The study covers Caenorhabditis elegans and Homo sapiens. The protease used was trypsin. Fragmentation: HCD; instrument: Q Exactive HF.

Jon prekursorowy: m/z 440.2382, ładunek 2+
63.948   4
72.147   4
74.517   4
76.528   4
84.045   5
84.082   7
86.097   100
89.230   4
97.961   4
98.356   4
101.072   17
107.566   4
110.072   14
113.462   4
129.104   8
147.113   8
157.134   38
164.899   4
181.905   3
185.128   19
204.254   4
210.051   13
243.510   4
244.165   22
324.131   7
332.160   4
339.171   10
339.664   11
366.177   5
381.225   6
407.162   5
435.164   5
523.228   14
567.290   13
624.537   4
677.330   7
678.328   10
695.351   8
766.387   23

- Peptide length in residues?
  Peptide length = 8 residues.

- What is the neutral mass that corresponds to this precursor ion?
  Applying (m/z − 1.00728) × 2 yields 878.462 Da.

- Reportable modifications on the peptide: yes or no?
  No modifications to list.

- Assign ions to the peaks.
  147.113 = y1+, 244.165 = y2+, 381.225 = y3+, 567.290 = y5+, 695.351 = y6+, 766.387 = y7+, 185.128 = b2+, 129.104 = y1-H2O+, 677.330 = y6-H2O+, 678.328 = y6-NH3+, 339.171 = y6-H2O++, 339.664 = y6-NH3++, 157.134 = a2+, 324.131 = internal GEH, 84.045 = immonium E-H2O, 84.082 = immonium K-NH3, 86.097 = immonium L/I, 101.072 = immonium Q, 110.072 = immonium H

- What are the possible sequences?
  1. IAQGEHPK (confidence 99%)

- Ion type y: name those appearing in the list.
  y1, y2, y3, y5, y6 and y7.

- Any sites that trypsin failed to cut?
  No missed sites.

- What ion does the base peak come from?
  m/z: 86.097 | Ion: immonium L/I | Description: the immonium ion of leucine or isoleucine

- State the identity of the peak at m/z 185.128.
  That peak, m/z 185.128, is b2+: the first 2 residues (IA), charge 1+.